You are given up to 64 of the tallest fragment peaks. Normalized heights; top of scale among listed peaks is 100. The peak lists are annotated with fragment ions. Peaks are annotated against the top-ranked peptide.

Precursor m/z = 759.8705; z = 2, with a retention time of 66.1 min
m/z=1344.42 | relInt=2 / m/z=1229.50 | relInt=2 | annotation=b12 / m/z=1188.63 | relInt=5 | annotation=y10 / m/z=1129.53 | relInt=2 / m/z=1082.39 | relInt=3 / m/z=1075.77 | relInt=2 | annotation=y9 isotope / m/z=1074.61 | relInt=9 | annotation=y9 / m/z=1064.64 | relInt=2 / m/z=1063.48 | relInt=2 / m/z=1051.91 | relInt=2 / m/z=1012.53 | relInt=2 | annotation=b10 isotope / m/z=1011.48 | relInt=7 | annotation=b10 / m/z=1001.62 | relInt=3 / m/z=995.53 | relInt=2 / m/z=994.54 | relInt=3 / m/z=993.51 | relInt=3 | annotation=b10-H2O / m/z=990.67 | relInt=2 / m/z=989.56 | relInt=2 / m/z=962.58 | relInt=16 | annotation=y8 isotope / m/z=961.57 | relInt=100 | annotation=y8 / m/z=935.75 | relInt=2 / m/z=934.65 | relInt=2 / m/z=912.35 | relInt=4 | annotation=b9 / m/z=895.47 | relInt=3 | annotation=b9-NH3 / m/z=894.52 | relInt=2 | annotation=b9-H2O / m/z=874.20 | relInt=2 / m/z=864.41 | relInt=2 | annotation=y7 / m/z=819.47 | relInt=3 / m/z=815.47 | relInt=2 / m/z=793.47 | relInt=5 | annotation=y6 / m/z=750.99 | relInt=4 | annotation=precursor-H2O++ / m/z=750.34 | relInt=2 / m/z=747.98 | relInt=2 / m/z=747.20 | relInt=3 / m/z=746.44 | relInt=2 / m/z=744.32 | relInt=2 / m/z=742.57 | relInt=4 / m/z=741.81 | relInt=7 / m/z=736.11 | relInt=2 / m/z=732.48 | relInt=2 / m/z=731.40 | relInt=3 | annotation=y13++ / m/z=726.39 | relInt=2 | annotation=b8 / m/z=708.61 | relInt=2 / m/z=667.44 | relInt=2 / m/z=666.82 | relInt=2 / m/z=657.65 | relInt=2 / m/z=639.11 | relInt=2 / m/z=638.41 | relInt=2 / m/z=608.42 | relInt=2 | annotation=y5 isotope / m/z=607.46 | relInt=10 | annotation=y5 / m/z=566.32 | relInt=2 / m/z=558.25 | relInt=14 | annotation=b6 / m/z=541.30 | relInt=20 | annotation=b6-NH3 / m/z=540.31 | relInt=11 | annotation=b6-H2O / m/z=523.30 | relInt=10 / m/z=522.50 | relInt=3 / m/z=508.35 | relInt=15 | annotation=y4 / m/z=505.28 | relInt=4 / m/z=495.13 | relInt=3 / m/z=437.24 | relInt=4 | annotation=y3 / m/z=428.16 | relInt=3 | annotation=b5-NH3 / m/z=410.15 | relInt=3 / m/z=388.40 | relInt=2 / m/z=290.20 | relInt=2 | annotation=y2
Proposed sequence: GEGSNLPAWVAFDR (99%)
PTMs: none | Chemical formula: C68H99N19O21 | Precursor mass error: +0.1 ppm | Share of listed intensity explained: 72% | Order taken from the database: E2-S4, D13-R14

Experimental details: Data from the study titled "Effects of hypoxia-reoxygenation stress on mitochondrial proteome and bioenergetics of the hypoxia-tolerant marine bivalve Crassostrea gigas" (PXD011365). Sample origin: Magallana gigas. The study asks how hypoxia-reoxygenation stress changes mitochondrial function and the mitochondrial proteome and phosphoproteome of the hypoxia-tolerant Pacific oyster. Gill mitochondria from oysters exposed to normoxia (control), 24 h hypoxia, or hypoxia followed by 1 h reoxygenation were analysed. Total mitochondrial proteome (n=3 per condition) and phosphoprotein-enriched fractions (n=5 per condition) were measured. Experimental condition: material: gill mitochondria. The digestion used trypsin. The experiment used CID for fragmentation. MS2 resolution: low (0.5 m/z tolerance).